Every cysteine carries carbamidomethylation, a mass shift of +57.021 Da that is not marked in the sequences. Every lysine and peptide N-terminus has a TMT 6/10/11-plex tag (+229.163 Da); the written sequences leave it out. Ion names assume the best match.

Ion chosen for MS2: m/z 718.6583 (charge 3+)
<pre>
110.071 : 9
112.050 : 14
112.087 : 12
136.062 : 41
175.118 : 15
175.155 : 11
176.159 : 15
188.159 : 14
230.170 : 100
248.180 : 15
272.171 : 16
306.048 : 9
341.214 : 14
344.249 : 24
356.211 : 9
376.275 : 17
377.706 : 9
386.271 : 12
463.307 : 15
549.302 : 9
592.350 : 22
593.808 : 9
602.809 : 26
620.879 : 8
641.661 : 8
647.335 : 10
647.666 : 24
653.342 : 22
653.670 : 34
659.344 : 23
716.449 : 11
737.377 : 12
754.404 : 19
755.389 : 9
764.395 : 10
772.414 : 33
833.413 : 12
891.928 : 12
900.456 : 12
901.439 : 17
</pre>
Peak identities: 376.275 is y1; 463.307 is y2; 592.350 is y3; 764.395 is y5; 386.271 is b1; 833.413 is y6-98; 602.809 is y10-98^2; 754.404 is b5-98; 377.706 is b5-98^2; 112.087 is imm(R-17); 230.170 is cleaved tag
Top candidate: RS(ph)PSDAGRSS(ph)GDESK 35%; or RS(ph)PSDAGRS(ph)SGDESK 30%; or RSPSDAGRS(ph)S(ph)GDESK 15%; or RSPS(ph)DAGRSS(ph)GDESK 10%
Positional isomers that this scan does not fully resolve.
Protein: Neuron navigator 2 (NAV2, Q8IVL1) | Measured neutral mass: 2152.953 Da

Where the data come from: The sample was prepared from Homo sapiens. The peptides result from digestion with trypsin. Measured on Q Exactive.